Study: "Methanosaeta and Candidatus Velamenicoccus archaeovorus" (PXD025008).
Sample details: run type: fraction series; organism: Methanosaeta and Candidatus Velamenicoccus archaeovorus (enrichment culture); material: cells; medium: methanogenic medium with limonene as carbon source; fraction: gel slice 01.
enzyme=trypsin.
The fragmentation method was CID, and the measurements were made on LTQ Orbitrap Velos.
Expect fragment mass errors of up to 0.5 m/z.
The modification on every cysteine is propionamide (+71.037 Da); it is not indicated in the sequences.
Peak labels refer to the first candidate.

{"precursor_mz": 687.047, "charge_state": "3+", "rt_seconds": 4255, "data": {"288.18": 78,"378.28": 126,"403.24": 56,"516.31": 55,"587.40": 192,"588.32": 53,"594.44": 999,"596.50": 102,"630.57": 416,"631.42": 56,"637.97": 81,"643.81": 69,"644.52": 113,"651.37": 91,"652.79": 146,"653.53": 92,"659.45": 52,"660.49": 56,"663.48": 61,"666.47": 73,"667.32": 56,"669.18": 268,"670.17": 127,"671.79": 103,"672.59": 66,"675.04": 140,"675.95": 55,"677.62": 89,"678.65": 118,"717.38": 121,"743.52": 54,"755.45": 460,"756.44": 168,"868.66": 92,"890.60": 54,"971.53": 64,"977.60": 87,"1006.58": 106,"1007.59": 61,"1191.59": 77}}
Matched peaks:
mz,ion
288.18,y2+ +IR
755.45,y6+
378.28,y6++
868.66,y7+ +I
671.79,y12++
717.38,b6+
1191.59,b11+
596.50,b11++
652.79,b12++ +I
587.40,b11-H2O++
643.81,b12-H2O++
756.44,y6+ isotope
First choice: IETM[+15.9949]IITSNTAIPLWAIR
Posterior probability: 60%
Observed mass: 2058.119 Da